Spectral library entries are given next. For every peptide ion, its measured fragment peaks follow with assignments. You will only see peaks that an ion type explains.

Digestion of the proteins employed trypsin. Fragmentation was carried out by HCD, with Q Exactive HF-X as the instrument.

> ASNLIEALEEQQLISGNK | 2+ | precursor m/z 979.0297
m/z 1571.850; relInt 25; label y14
m/z 1458.762; relInt 69; label y13
m/z 1441.743; relInt 9; label y13-NH3
m/z 1440.758; relInt 12; label y13-H2O
m/z 1329.719; relInt 46; label y12
m/z 1258.679; relInt 42; label y11
m/z 1145.595; relInt 56; label y10
m/z 1016.549; relInt 35; label y9
m/z 887.506; relInt 18; label y8
m/z 870.476; relInt 8; label y8-NH3
m/z 812.457; relInt 15; label b8
m/z 759.446; relInt 16; label y7
m/z 699.376; relInt 23; label b7
m/z 682.351; relInt 13; label b7-NH3
m/z 681.365; relInt 7; label b7-H2O
m/z 631.386; relInt 21; label y6
m/z 628.335; relInt 17; label b6
m/z 611.308; relInt 9; label b6-NH3
m/z 610.327; relInt 7; label b6-H2O
m/z 518.300; relInt 34; label y5
m/z 499.296; relInt 25; label b5
m/z 482.269; relInt 12; label b5-NH3
m/z 471.300; relInt 15; label a5
m/z 405.215; relInt 100; label y4
m/z 386.209; relInt 95; label b4
m/z 358.213; relInt 46; label a4
m/z 318.181; relInt 21; label y3
m/z 315.171; relInt 13; label SNL internal
m/z 273.123; relInt 70; label b3
m/z 261.159; relInt 9; label y2
m/z 255.112; relInt 9; label b3-H2O
m/z 228.138; relInt 9; label NL internal
m/z 200.142; relInt 8; label NL-CO internal
m/z 147.115; relInt 10; label y1
m/z 129.104; relInt 13; label y1-H2O
Confidence: 99%

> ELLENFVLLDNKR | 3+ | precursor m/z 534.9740
m/z 857.531; relInt 49; label y7
m/z 758.462; relInt 100; label y6
m/z 706.387; relInt 56; label b12-NH3++
m/z 680.891; relInt 24; label y11++
m/z 645.376; relInt 69; label y5
m/z 624.349; relInt 40; label y10++
m/z 615.346; relInt 26; label y10-H2O++
m/z 559.827; relInt 41; label y9++
m/z 532.291; relInt 40; label y4
m/z 502.805; relInt 18; label y8++
m/z 417.262; relInt 20; label y3
m/z 391.166; relInt 16; label ENF internal
m/z 379.734; relInt 15; label y6++
m/z 361.192; relInt 16; label NFV internal
m/z 262.122; relInt 16; label NF internal
m/z 244.096; relInt 19; label EN internal
m/z 243.137; relInt 43; label b2
m/z 234.127; relInt 21; label NF-CO internal
m/z 215.142; relInt 90; label a2
m/z 175.122; relInt 23; label y1
m/z 120.083; relInt 40; label imm(F)
Confidence: 99%